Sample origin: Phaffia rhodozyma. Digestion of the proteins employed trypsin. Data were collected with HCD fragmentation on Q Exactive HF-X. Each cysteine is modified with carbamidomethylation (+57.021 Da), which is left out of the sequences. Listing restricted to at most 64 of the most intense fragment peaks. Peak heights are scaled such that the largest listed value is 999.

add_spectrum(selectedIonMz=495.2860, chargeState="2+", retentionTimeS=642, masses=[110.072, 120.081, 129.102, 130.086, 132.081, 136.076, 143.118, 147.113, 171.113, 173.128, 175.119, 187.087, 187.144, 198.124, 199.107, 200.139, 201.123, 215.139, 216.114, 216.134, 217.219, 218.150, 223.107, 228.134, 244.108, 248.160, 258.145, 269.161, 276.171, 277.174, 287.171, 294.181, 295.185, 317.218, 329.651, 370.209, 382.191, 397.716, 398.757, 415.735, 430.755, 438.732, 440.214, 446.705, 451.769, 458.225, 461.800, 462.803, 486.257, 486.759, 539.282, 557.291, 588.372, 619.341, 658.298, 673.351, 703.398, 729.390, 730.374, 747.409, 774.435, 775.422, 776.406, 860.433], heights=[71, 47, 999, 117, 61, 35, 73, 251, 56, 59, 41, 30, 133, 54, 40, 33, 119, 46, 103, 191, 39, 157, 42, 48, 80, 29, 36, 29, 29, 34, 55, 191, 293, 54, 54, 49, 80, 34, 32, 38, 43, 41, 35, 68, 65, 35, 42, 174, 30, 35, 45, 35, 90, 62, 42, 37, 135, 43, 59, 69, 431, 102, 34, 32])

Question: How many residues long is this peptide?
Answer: It has 10 residues.

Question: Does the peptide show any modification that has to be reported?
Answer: Nope.

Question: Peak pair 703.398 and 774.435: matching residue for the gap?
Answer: Between the peaks lies a gap of 71.037, matching alanine (A), for which the residue mass is 71.037.

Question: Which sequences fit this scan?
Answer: SKADGTLVAK
Reliability: near certain, 99%

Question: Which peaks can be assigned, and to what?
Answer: 129.102 (y1-H2O); 130.086 (y1-NH3); 147.113 (y1); 198.124 (b2-H2O); 199.107 (b2-NH3); 200.139 (y2-H2O); 201.123 (y2-NH3); 216.134 (b2); 218.150 (y2); 269.161 (b3-H2O); 287.171 (b3); 317.218 (y3); 451.769 (y9 2+); 588.372 (y6); 673.351 (b7); 703.398 (y7); 774.435 (y8)

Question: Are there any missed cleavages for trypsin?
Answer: Missed sites: 1, after K2.

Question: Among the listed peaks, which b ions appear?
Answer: b2, b3 and b7.

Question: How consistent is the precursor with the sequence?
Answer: The error is +2.2 ppm, given a calculated m/z of 495.2849.